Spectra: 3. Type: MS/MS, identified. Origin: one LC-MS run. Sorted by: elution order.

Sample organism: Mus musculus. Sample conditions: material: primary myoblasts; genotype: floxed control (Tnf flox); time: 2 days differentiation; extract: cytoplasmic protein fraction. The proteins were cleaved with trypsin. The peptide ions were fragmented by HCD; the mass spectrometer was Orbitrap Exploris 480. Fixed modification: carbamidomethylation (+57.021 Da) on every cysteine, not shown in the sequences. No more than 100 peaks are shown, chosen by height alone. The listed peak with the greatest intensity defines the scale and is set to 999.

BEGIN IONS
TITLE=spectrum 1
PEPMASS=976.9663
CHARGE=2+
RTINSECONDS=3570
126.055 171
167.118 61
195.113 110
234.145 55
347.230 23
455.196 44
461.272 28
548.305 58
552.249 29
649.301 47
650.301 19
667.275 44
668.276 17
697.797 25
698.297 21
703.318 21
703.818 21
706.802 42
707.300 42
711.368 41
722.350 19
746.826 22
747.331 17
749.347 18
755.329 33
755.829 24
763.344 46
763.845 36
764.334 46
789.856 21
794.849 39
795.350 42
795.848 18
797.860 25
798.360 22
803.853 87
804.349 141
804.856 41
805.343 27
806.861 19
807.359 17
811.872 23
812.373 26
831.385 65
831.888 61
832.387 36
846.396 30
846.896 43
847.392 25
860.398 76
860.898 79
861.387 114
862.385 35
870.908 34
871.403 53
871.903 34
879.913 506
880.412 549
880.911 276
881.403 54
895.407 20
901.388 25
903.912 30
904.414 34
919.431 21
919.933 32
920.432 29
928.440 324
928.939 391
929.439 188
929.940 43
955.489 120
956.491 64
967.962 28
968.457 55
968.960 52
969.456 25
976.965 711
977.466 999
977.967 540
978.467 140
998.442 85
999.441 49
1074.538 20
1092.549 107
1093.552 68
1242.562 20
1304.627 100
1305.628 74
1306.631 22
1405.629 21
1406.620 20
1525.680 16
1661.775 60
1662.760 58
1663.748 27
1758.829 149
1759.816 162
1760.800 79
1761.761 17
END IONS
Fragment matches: [(234.145, "y2"), (347.230, "y3"), (461.272, "y4"), (548.305, "y5"), (711.368, "y6"), (955.489, "y8"), (1092.549, "y9"), (1304.627, "y11"), (1661.775, "y14"), (831.385, "y14^2+"), (1758.829, "y15"), (879.913, "y15^2+"), (928.440, "y16^2+"), (195.113, "b2"), (649.301, "b6"), (861.387, "b8"), (998.442, "b9"), (1242.562, "b11"), (1405.629, "b12"), (703.318, "b12^2+"), (746.826, "b13^2+"), (803.853, "b14^2+"), (860.398, "b15^2+"), (903.912, "b16^2+"), (1074.538, "y9-H2O"), (870.908, "y15-H2O^2+"), (871.403, "y15-NH3^2+"), (919.431, "y16-H2O^2+"), (919.933, "y16-NH3^2+"), (794.849, "b14-H2O^2+"), (895.407, "b16-NH3^2+"), (167.118, "a2"), (967.962, "precursor-H2O^2+"), (968.457, "precursor-NH3^2+"), (976.965, "precursor^2+"), (455.196, "internal PPME"), (552.249, "internal PPPME"), (667.275, "internal PPMEPD"), (722.350, "internal PFYSNI"), (650.301, "b6 iso1"), (668.276, "internal PPMEPD iso1"), (703.818, "b12^2+ iso1"), (747.331, "b13^2+ iso1"), (795.350, "b14-H2O^2+ iso1"), (795.848, "b14-H2O^2+ iso2"), (804.349, "b14^2+ iso1"), (804.856, "b14^2+ iso2"), (831.888, "y14^2+ iso1"), (832.387, "y14^2+ iso2"), (860.898, "b15^2+ iso1"), (862.385, "b8 iso1"), (871.903, "y15-NH3^2+ iso1"), (880.412, "y15^2+ iso1"), (880.911, "y15^2+ iso2"), (904.414, "b16^2+ iso1"), (920.432, "y16-NH3^2+ iso1"), (928.939, "y16^2+ iso1"), (929.439, "y16^2+ iso2"), (929.940, "y16^2+ iso3"), (956.491, "y8 iso1"), (968.960, "precursor-NH3^2+ iso1"), (969.456, "precursor-NH3^2+ iso2"), (977.466, "precursor^2+ iso1"), (977.967, "precursor^2+ iso2"), (978.467, "precursor^2+ iso3"), (999.441, "b9 iso1"), (1093.552, "y9 iso1"), (1305.628, "y11 iso1"), (1306.631, "y11 iso2")]
Possible peptides:
- PPPPMEPDHPFYSNISK | 99%
Precursor mass error: +2.2 ppm | Bond coverage: 12 of 16 | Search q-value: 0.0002 | Protein match: Phosphoglycerate mutase 1 (Pgam1, Q9DBJ1)

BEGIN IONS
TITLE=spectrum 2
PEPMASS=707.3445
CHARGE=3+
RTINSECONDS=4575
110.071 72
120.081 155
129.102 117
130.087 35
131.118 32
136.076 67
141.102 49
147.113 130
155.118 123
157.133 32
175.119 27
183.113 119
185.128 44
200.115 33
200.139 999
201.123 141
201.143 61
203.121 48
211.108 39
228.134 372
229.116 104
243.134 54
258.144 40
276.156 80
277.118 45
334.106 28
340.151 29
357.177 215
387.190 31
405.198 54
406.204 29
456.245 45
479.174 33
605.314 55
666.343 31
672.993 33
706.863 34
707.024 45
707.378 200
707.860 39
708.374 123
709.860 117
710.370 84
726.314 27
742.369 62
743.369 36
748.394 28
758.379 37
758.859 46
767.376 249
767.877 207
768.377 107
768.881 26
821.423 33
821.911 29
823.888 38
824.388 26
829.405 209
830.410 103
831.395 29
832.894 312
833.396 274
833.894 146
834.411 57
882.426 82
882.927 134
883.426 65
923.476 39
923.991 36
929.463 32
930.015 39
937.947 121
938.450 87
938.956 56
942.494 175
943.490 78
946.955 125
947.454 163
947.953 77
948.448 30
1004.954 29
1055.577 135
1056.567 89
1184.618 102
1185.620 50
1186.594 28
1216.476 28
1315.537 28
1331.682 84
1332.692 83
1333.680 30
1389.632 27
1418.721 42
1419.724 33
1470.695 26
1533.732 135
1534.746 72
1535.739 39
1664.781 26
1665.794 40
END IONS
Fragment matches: [(147.113, "y1"), (276.156, "y2"), (405.198, "y3"), (605.314, "y5"), (742.369, "y6"), (829.405, "y7"), (942.494, "y8"), (1055.577, "y9"), (1184.618, "y10"), (1331.682, "y11"), (666.343, "y11^2+"), (1418.721, "y12"), (709.860, "y12^2+"), (1533.732, "y13"), (767.376, "y13^2+"), (1664.781, "y14"), (832.894, "y14^2+"), (882.426, "y15^2+"), (946.955, "y16^2+"), (228.134, "b2"), (357.177, "b3"), (456.245, "b4"), (129.102, "y1-H2O"), (130.087, "y1-NH3"), (258.144, "y2-H2O"), (387.190, "y3-H2O"), (758.859, "y13-NH3^2+"), (823.888, "y14-H2O^2+"), (937.947, "y16-H2O^2+"), (211.108, "b2-NH3"), (340.151, "b3-NH3"), (200.139, "a2"), (183.113, "internal LS-H2O"), (201.123, "internal LS"), (229.116, "internal EV"), (243.134, "internal IE"), (277.118, "internal FE"), (334.106, "internal MN[Deamidated]S"), (479.174, "internal N[Deamidated]SFE"), (110.071, "imm. H"), (120.081, "imm. F"), (201.143, "a2 iso1"), (406.204, "y3 iso1"), (743.369, "y6 iso1"), (767.877, "y13^2+ iso1"), (768.377, "y13^2+ iso2"), (768.881, "y13^2+ iso3"), (824.388, "y14-H2O^2+ iso1"), (830.410, "y7 iso1"), (833.396, "y14^2+ iso1"), (833.894, "y14^2+ iso2"), (882.927, "y15^2+ iso1"), (883.426, "y15^2+ iso2"), (938.450, "y16-H2O^2+ iso1"), (938.956, "y16-H2O^2+ iso2"), (943.490, "y8 iso1"), (947.454, "y16^2+ iso1"), (947.953, "y16^2+ iso2"), (948.448, "y16^2+ iso3"), (1185.620, "y10 iso1"), (1332.692, "y11 iso1"), (1419.724, "y12 iso1"), (1534.746, "y13 iso1"), (1535.739, "y13 iso2"), (1665.794, "y14 iso1")]
Possible peptides:
- NIEVMN[Deamidated]SFELLSHTVEEK | 99%
Precursor mass error: -1.3 ppm | Bond coverage: 15 of 17 | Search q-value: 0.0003 | Protein match: COP9 signalosome complex subunit 6 (Cops6, O88545)

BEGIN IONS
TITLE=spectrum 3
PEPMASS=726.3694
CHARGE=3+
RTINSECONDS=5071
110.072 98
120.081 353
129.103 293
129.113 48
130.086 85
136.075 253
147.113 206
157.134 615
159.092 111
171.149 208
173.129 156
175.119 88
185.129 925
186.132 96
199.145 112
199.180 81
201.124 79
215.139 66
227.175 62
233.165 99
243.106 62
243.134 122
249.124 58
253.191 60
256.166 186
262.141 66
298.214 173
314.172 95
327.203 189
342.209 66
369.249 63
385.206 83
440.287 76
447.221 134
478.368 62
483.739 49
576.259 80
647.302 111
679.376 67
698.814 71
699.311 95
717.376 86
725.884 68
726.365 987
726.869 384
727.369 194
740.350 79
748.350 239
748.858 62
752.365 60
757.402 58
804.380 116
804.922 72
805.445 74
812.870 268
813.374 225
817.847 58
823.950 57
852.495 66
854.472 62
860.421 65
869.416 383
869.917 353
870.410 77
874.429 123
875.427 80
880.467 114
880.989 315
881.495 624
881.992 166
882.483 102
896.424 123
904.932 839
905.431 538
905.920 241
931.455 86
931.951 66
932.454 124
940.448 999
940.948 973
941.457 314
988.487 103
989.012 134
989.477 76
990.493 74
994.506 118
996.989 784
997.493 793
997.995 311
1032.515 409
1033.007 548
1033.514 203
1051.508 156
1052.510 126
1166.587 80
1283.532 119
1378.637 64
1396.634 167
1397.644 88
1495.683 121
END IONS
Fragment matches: [(147.113, "y1"), (262.141, "y2"), (447.221, "y4"), (576.259, "y5"), (647.302, "y6"), (874.429, "y8"), (1283.532, "y11"), (1396.634, "y12"), (698.814, "y12^2+"), (1495.683, "y13"), (748.350, "y13^2+"), (812.870, "y14^2+"), (869.416, "y15^2+"), (904.932, "y16^2+"), (940.448, "y17^2+"), (996.989, "y18^2+"), (1032.515, "y19^2+"), (185.129, "b2"), (298.214, "b3"), (369.249, "b4"), (440.287, "b5"), (129.103, "y1-H2O"), (130.086, "y1-NH3"), (896.424, "y16-NH3^2+"), (931.455, "y17-H2O^2+"), (988.487, "y18-NH3^2+"), (157.134, "a2"), (215.139, "internal LE-CO"), (243.134, "internal LE"), (256.166, "internal AIA"), (314.172, "internal ALE"), (327.203, "internal AIAA"), (385.206, "internal AALE"), (186.132, "b2 iso1"), (699.311, "y12^2+ iso1"), (813.374, "y14^2+ iso1"), (869.917, "y15^2+ iso1"), (875.427, "y8 iso1"), (905.431, "y16^2+ iso1"), (931.951, "y17-H2O^2+ iso1"), (932.454, "y17-H2O^2+ iso2"), (940.948, "y17^2+ iso1"), (941.457, "y17^2+ iso2"), (997.493, "y18^2+ iso1"), (997.995, "y18^2+ iso2"), (1033.007, "y19^2+ iso1"), (1033.514, "y19^2+ iso2"), (1397.644, "y12 iso1")]
Possible peptides:
- IAIAALEVLEEENLAENADK plus a sodium ion in place of a proton (+21.982 Da), site not determined | 90%
Protein match: Ornithine aminotransferase, mitochondrial (Oat, P29758)